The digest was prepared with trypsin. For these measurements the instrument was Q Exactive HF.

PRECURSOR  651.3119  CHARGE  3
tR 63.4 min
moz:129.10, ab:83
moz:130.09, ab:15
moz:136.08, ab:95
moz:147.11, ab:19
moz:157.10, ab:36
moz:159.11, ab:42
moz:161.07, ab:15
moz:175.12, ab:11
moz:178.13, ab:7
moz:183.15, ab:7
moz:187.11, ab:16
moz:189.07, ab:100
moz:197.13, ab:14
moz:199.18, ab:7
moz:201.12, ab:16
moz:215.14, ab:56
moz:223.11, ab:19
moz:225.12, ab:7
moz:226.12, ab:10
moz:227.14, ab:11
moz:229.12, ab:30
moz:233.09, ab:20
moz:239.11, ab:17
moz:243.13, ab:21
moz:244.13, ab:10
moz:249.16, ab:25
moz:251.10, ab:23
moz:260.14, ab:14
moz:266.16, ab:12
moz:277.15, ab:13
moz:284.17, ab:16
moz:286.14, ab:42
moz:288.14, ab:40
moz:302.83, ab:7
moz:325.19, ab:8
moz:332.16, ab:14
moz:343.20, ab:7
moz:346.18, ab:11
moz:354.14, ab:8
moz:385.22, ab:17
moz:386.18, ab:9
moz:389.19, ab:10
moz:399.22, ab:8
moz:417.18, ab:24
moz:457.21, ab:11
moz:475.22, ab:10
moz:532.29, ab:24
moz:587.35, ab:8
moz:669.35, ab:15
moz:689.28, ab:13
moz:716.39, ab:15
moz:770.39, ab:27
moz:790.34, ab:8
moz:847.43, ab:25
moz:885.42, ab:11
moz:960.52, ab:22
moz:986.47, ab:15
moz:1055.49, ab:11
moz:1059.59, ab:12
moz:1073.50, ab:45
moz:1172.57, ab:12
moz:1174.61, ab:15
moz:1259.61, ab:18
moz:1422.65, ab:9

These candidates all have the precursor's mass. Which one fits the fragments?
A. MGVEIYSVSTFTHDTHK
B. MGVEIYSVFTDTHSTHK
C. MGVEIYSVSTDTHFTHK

(C)

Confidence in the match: confident, 99%
Explained peaks: 129.10 [y1-H2O], 130.09 [y1-NH3], 136.08 [Y immonium], 147.11 [y1], 157.10 [int GV], 159.11 [int SV-CO], 161.07 [a2], 187.11 [int SV], 189.07 [b2], 201.12 [int VE-CO], 215.14 [int EI-CO], 223.11 [int YS-CO], 225.12 [int EI-H2O], 229.12 [int VE], 233.09 [int YS-H2O], 239.11 [int TH], 243.13 [int EI], 249.16 [int IY-CO], 251.10 [int YS], 260.14 [a3], 266.16 [y2-H2O], 277.15 [int IY], 284.17 [y2], 286.14 [int GVE], 288.14 [b3], 385.22 [y3], 389.19 [a4], 399.22 [int GVEI], 417.18 [b4], 532.29 [y4], 669.35 [y5], 770.39 [y6], 885.42 [y7], 986.47 [y8], 1055.49 [y9-H2O], 1073.50 [y9], 1172.57 [y10], 1259.61 [y11], 1422.65 [y12]
Probable second peptide in the scan: KDVLMEEIVAR (2+, m/z 651.86): 175.12 [y1], 244.13 [b2], 343.20 [b3], 587.35 [y5], 716.39 [y6], 960.52 [y8], 1059.59 [y9], 1174.61 [y10]